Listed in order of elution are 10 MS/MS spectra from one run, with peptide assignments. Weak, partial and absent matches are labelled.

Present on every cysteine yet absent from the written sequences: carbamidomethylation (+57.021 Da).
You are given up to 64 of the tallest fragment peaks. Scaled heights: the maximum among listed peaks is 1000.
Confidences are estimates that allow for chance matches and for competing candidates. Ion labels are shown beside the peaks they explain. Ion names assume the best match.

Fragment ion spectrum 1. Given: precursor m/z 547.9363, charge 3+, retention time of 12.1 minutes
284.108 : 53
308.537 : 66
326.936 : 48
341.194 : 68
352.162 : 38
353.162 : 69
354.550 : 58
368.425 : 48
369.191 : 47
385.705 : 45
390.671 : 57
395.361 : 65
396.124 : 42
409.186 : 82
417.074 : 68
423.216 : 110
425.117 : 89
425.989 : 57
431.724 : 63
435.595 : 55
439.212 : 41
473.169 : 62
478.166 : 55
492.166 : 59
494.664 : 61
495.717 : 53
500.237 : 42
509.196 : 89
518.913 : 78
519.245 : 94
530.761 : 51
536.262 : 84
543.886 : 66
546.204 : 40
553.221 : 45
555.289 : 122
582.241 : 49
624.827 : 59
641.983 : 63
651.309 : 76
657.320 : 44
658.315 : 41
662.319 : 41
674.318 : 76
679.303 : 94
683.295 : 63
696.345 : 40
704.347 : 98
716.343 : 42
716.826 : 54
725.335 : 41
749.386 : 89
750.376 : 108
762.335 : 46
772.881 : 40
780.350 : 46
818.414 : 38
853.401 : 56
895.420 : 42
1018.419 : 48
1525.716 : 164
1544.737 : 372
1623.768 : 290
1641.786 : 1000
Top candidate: no confident match

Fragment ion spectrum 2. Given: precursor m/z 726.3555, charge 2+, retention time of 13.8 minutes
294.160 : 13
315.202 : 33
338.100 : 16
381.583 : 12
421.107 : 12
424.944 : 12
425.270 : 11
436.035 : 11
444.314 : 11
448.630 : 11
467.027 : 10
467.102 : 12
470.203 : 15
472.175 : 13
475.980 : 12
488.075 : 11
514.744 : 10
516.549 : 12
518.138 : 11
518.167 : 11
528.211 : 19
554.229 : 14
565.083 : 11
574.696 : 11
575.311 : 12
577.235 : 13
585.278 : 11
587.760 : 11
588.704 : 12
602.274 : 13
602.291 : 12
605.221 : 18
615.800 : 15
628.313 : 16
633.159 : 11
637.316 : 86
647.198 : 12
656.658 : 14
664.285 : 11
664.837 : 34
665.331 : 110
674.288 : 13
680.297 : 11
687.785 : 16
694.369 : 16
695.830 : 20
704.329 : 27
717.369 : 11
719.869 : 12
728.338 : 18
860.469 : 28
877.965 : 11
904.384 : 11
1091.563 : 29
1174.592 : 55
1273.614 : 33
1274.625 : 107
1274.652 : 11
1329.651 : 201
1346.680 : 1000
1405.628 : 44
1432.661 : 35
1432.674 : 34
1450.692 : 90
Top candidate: not identified

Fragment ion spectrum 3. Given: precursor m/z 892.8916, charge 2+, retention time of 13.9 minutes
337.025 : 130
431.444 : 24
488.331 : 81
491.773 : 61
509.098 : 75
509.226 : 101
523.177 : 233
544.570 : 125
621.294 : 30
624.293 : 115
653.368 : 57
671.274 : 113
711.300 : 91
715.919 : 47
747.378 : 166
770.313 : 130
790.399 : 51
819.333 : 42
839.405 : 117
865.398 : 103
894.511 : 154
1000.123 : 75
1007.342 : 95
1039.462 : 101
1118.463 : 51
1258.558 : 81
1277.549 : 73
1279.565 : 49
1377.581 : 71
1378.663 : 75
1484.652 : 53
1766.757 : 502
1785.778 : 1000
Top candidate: no confident match

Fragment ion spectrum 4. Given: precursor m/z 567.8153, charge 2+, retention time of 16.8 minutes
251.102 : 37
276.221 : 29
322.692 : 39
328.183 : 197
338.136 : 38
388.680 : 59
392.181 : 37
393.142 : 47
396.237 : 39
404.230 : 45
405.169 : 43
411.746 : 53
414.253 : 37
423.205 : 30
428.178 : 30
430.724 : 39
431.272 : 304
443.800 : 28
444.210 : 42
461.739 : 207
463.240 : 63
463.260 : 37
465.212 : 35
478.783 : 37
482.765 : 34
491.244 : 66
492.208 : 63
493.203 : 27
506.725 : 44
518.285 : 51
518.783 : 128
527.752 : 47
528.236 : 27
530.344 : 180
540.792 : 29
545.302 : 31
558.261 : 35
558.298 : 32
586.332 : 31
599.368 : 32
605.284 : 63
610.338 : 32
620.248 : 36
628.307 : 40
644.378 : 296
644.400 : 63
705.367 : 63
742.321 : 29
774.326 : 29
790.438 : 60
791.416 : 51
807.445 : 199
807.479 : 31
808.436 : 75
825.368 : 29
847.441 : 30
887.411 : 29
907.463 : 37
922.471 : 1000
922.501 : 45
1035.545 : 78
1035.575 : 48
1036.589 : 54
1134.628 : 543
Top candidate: no confident match

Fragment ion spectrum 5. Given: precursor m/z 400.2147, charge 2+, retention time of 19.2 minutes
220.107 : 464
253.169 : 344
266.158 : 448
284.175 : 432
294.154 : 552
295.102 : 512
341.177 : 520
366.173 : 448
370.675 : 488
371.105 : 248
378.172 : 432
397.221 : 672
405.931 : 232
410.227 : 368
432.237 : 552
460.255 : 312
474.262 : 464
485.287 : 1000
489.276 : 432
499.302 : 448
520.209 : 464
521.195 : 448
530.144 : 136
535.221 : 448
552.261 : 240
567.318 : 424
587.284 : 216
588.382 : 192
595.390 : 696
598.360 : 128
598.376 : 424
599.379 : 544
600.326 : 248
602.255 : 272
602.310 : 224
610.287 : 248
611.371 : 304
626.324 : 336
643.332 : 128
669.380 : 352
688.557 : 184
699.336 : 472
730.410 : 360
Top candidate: no confident match

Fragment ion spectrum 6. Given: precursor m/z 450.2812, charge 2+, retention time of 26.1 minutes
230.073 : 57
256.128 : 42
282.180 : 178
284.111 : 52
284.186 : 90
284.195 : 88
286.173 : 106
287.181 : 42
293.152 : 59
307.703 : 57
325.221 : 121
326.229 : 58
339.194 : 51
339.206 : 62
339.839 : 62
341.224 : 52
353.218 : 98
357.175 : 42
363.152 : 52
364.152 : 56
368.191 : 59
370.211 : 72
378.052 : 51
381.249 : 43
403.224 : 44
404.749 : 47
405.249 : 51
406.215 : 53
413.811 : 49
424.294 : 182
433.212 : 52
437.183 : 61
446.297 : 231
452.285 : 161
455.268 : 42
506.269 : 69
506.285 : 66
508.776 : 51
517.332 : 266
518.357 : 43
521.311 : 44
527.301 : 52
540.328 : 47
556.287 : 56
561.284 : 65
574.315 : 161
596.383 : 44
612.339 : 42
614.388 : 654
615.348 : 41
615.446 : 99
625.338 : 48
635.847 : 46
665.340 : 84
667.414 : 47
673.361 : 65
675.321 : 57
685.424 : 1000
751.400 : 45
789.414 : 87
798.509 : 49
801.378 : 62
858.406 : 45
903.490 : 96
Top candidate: unidentified

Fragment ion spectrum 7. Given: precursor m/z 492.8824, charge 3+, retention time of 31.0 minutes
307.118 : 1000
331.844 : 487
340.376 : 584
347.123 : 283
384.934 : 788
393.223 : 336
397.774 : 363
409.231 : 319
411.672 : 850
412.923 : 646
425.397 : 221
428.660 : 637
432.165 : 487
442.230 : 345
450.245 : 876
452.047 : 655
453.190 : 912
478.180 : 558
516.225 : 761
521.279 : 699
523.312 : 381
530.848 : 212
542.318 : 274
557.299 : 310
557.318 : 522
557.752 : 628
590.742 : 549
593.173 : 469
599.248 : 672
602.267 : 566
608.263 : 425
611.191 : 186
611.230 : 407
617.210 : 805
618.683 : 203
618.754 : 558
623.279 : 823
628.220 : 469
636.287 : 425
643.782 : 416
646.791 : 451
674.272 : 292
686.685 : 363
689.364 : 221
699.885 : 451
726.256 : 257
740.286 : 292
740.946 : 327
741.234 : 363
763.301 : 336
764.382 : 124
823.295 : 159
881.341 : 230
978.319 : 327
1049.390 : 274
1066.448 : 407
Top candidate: unassigned

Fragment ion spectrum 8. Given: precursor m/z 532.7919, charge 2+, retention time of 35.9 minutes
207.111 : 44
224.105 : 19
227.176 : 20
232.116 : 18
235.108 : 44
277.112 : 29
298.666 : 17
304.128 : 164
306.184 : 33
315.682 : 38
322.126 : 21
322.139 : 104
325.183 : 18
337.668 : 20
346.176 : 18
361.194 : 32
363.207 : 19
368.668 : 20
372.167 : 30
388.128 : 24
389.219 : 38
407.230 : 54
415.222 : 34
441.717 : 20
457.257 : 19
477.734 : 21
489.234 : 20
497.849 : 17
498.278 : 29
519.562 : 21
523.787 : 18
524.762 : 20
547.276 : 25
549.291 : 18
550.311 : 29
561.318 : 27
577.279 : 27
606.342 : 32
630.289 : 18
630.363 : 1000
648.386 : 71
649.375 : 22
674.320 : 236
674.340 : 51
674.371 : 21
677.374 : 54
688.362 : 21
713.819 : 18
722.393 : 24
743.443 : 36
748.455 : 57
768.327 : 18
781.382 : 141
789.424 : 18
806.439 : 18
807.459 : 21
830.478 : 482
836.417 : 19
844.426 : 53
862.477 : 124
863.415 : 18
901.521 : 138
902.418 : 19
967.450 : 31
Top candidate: no reliable match

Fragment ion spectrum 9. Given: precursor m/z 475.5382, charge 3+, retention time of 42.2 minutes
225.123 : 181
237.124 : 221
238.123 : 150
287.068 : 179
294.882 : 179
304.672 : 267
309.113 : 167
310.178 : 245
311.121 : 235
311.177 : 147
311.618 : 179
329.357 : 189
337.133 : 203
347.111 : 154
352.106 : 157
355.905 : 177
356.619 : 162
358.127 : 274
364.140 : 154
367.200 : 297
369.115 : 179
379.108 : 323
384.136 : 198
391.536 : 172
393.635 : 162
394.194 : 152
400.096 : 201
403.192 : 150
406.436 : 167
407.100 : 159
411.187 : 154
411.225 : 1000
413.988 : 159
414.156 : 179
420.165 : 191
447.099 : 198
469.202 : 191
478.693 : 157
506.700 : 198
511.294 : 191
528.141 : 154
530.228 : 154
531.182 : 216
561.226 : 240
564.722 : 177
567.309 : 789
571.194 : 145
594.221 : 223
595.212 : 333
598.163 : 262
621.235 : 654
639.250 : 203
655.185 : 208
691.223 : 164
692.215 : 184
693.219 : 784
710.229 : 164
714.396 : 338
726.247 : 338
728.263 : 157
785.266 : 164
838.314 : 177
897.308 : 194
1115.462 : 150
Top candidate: unidentified

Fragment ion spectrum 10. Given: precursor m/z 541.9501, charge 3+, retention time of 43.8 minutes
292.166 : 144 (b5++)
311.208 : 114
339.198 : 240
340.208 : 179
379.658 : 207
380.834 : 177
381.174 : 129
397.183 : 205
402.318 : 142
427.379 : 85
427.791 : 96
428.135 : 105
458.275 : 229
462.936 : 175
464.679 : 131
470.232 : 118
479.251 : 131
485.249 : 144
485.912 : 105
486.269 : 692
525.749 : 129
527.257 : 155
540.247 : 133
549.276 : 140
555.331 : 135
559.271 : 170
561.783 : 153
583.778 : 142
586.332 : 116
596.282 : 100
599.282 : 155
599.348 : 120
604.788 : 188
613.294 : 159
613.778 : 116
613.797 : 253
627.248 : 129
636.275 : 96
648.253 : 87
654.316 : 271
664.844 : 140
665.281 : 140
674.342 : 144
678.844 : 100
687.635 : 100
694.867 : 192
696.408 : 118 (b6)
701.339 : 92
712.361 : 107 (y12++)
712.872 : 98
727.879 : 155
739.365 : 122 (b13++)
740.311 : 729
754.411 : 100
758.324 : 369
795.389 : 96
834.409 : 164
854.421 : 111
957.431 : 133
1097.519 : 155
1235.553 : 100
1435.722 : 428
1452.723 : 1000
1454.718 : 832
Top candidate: VTPERLAAEYEAFK
Probability correct: 35%

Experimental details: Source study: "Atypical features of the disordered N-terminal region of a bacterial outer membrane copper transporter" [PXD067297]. The analysed material came from Caulobacter vibrioides NA1000. Conditions of this sample: strain: NA1000; medium: PYE. The peptides result from digestion with trypsin. MS/MS acquired on timsTOF Pro.